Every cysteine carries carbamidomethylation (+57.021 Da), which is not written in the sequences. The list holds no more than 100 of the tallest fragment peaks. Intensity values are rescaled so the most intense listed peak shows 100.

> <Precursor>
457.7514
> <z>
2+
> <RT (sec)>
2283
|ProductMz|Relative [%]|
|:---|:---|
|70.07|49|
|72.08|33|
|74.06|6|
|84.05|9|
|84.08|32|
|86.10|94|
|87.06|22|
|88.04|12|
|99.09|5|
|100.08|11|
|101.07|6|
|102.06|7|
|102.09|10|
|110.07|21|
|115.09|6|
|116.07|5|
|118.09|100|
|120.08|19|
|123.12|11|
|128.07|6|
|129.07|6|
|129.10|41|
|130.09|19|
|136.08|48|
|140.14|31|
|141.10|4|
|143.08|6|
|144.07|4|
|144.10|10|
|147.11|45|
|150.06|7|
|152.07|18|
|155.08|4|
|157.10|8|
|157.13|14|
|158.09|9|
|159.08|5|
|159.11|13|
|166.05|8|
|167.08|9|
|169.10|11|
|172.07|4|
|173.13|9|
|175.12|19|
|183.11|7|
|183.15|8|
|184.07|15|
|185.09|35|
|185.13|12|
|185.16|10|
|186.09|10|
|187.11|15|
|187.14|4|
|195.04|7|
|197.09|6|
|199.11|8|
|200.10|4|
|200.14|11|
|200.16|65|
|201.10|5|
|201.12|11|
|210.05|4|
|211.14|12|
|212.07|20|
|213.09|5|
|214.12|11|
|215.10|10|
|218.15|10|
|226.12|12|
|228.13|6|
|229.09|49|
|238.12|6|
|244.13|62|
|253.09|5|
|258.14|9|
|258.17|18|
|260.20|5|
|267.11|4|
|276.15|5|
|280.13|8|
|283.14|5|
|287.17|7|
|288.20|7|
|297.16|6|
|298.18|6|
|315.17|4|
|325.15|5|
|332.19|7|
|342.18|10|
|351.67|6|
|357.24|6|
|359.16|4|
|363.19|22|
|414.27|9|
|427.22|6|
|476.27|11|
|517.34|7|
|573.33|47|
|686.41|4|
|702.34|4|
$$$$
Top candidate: NNIPLSEK
Certainty: near certain, 99%
Mods: none
Monoisotopic mass: 913.4869 Da
Bond coverage: 6 of 7
Taxon: Caenorhabditis elegans
Measured neutral mass: 913.488 Da
Residues the ladder does not order: none
Peaks accounted for:
y1	147.11
y2	276.15
y3	363.19
y4	476.27
y5	573.33
y5++	287.17
y6	686.41
b2	229.09
b3	342.18
y1-H2O	129.10
y1-NH3	130.09
y2-H2O	258.14
b2-NH3	212.07
b3-NH3	325.15
a1	87.06
a2	201.10
int(PLS)	298.18
int(PLSE)	427.22
immonium P	70.07
immonium E-H2O	84.05
immonium K-NH3	84.08
immonium L/I	86.10
immonium E	102.06

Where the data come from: Species in the dataset: Caenorhabditis elegans and Homo sapiens. The protease here was trypsin. Fragmentation was carried out by HCD, with Q Exactive HF as the instrument.